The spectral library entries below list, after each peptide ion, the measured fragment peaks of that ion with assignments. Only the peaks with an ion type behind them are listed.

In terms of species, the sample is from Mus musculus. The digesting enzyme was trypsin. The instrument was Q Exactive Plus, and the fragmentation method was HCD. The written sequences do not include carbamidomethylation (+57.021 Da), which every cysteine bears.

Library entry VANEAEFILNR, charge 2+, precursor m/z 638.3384
```text
102.055; 13 (imm. E)
120.081; 30 (imm. F)
143.118; 36 (a2)
171.113; 35 (b2)
175.119; 27 (y1)
186.087; 15 (int. AN)
201.087; 7 (int. EA)
216.097; 15 (int. NE-CO)
226.082; 18 (int. NE-H2O)
244.093; 38 (int. NE)
272.135; 7 (y2-NH3)
285.155; 21 (b3)
289.162; 19 (y2)
297.119; 7 (int. ANE-H2O)
315.129; 28 (int. ANE)
348.156; 6 (int. AEF)
402.246; 39 (y3)
414.198; 8 (b4)
515.330; 33 (y4)
662.398; 77 (y5)
773.430; 9 (y6-H2O)
791.440; 81 (y6)
862.478; 100 (y7)
973.515; 9 (y8-H2O)
991.522; 34 (y8)
1088.543; 12 (y9-NH3)
1105.562; 38 (y9)
1159.573; 8 (y10-NH3)
1176.602; 19 (y10)
```
Posterior probability: 99%

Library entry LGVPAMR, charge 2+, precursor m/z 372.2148
```text
70.066; 22 (imm. P)
72.081; 100 (imm. V)
86.097; 85 (imm. L/I)
143.118; 6 (a2)
169.096; 4 (int. PA)
171.112; 16 (b2)
175.118; 15 (y1)
197.128; 3 (int. VP)
237.628; 22 (y4++)
242.185; 3 (a3)
254.148; 3 (int. GVP)
377.194; 9 (y3)
457.223; 6 (y4-NH3)
474.247; 60 (y4)
630.336; 10 (y6)
```
Posterior probability: 99%

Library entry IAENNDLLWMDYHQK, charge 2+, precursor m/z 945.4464
```text
136.075; 10 (imm. Y)
147.112; 10 (y1)
157.133; 20 (a2)
159.090; 12 (imm. W)
185.128; 31 (b2)
201.086; 11 (int. AE)
226.080; 9 (int. EN-H2O)
244.091; 15 (int. EN)
257.159; 12 (y2-H2O)
258.144; 21 (y2-NH3)
266.125; 16 (int. HQ)
275.170; 19 (y2)
301.126; 10 (int. YH)
314.168; 10 (b3)
344.118; 15 (int. NND)
412.230; 47 (y3)
473.158; 9 (int. ENND)
575.292; 44 (y4)
639.267; 9 (b6-H2O)
640.257; 31 (b6-NH3)
657.272; 13 (b6)
690.319; 38 (y5)
753.337; 15 (b7-NH3)
821.357; 54 (y6)
990.411; 9 (y7-NH3)
1007.439; 100 (y7)
1120.522; 58 (y8)
1233.608; 25 (y9)
1348.638; 22 (y10)
1478.645; 15 (b12)
```
Posterior probability: 99%

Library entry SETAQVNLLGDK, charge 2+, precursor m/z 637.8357
```text
101.071; 45 (imm. Q)
102.055; 32 (imm. E)
129.102; 100 (y1-H2O)
130.086; 27 (y1-NH3)
147.113; 56 (y1)
189.087; 83 (a2)
217.082; 99 (b2)
300.118; 39 (b3-H2O)
301.150; 15 (y3-H2O)
318.131; 25 (b3)
319.161; 46 (y3)
341.217; 18 (int. NLL)
371.156; 19 (b4-H2O)
432.247; 30 (y4)
659.374; 54 (y6)
758.440; 59 (y7)
869.476; 36 (y8-NH3)
886.501; 38 (y8)
957.538; 42 (y9)
1058.583; 39 (y10)
```
Posterior probability: 99%